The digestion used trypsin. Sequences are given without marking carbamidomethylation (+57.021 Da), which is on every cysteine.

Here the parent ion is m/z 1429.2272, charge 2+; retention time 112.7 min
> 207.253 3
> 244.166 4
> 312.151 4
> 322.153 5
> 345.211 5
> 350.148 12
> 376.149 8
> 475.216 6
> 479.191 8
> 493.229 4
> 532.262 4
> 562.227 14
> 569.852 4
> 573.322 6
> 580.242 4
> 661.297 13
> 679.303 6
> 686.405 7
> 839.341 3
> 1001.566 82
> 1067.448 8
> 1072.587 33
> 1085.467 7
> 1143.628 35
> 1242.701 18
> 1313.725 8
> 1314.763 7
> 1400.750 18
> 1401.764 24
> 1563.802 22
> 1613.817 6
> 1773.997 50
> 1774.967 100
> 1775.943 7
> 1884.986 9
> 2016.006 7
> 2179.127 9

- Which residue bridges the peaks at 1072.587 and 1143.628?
  Difference 71.041, in line with alanine (A) (residue mass 71.037).

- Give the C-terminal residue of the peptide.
  The residue is lysine (K).

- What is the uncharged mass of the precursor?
  It is 2856.440 Da, since (m/z − 1.00728) × 2 gives that value.

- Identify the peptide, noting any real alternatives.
  1. WYETVYNQPIYSAVAAPFALLDTPK - 99%

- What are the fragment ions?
  y2 244.166, y3 345.211, y5 573.322, y6 686.405, y9 1001.566, y10 1072.587, y11 1143.628, y12 1242.701, y13 1313.725, y14 1400.750, y20 2179.127, b2 350.148, b3 479.191, b4 580.242, b5 679.303, y18-NH3 1884.986, b4-H2O 562.227, b5-H2O 661.297, b8-NH3 1067.448, a2 322.153, internal YETV 493.229, y14 13C 1401.764